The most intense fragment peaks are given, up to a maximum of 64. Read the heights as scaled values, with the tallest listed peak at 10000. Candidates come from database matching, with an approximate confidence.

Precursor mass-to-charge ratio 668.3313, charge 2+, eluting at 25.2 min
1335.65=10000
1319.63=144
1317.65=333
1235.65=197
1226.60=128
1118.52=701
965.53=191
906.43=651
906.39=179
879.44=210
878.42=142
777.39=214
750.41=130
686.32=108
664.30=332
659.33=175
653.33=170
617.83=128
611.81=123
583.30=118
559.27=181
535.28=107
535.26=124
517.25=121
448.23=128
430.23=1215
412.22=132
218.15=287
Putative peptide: HS[-18.0106]GALSELEPDAK
Match confidence: 0.60
Other possibilities: HSGALS[-18.0106]ELEPDAK, 0.25
Too few site-determining ions to place the modification firmly.
From protein: Methionine adenosyltransferase (metK, A0A0H3C5U2); Residues: 169-181; Species: Caulobacter vibrioides
Annotated peaks (best match):
1335.65=10000 <precursor>
1319.63=144 <unknown>
1317.65=333 <unknown>
1235.65=197 <unknown>
1226.60=128 <unknown>
1118.52=701 <b11>
965.53=191 <unknown>
906.43=651 <b9>
906.39=179 <unknown>
879.44=210 <unknown>
878.42=142 <unknown>
777.39=214 <b8>
750.41=130 <unknown>
686.32=108 <unknown>
664.30=332 <b7>
659.33=175 <precursor-H2O++>
653.33=170 <unknown>
617.83=128 <unknown>
611.81=123 <unknown>
583.30=118 <unknown>
559.27=181 <y5>
535.28=107 <unknown>
535.26=124 <b6>
517.25=121 <b6-H2O>
448.23=128 <b5>
430.23=1215 <y4>
412.22=132 <y4-H2O>
218.15=287 <y2>

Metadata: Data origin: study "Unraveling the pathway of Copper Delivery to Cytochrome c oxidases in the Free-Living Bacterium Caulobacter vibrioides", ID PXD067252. The sample is from Caulobacter vibrioides NA1000. The sample: strain: NA1000; material: whole cells. The enzyme used for digestion was trypsin. Instrument used: timsTOF Pro.